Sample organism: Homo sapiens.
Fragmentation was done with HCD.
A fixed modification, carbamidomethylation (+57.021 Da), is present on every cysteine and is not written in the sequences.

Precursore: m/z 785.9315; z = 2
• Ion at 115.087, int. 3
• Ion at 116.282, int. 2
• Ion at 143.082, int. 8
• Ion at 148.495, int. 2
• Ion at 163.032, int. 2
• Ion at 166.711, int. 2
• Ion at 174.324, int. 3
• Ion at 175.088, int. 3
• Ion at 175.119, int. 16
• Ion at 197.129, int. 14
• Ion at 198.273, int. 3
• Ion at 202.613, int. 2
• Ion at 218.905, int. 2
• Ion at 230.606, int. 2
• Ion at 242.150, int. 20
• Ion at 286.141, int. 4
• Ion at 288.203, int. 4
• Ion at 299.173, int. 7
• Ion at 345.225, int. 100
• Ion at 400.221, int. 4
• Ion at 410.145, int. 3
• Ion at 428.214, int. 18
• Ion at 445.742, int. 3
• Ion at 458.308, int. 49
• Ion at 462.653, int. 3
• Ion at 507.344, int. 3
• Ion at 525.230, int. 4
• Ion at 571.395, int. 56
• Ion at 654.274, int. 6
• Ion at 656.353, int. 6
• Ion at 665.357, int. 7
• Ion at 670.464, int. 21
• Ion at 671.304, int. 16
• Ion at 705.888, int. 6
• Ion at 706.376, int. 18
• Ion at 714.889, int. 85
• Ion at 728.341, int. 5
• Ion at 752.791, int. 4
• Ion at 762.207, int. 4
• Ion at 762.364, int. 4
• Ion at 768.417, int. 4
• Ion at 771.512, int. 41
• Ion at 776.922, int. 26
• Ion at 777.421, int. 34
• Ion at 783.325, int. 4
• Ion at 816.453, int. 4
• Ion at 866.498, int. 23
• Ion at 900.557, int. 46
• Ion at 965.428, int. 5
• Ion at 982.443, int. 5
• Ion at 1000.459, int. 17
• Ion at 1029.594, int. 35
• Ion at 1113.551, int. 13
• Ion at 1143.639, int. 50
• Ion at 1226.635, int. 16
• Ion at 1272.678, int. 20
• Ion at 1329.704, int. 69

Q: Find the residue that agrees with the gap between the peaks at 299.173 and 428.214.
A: Between the peaks lies a gap of 129.041, matching glutamate (E), for which the residue mass is 129.043.

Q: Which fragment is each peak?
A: 175.119 (y(1)), 288.203 (y(2)), 345.225 (y(3)), 458.308 (y(4)), 571.395 (y(5)), 670.464 (y(6)), 771.512 (y(7)), 900.557 (y(8)), 1029.594 (y(9)), 1143.639 (y(10)), 1272.678 (y(11)), 1329.704 (y(12)), 665.357 (y(12) 2+), 714.889 (y(13) 2+), 143.082 (b(2)), 242.150 (b(3)), 299.173 (b(4)), 428.214 (b(5)), 671.304 (b(7)), 1000.459 (b(10)), 1113.551 (b(11)), 1226.635 (b(12)), 656.353 (y(12)-H2O 2+), 705.888 (y(13)-H2O 2+), 706.376 (y(13)-NH3 2+), 525.230 (b(6)-NH3), 654.274 (b(7)-NH3), 783.325 (b(8)-NH3), 982.443 (b(10)-H2O), 115.087 (a(2)), 400.221 (a(5)), 776.922 (p-H2O 2+), 777.421 (p-NH3 2+), 286.141 (internal VGE)

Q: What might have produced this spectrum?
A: AAVGENEETVIIGLR
Reliability: almost certain, 99%

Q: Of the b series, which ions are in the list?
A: b2, b3, b4, b5, b7, b10, b11 and b12.

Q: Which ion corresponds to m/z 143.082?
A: The signal at m/z 143.082 corresponds to b(2), namely the first 2 residues (AA), charge 1+.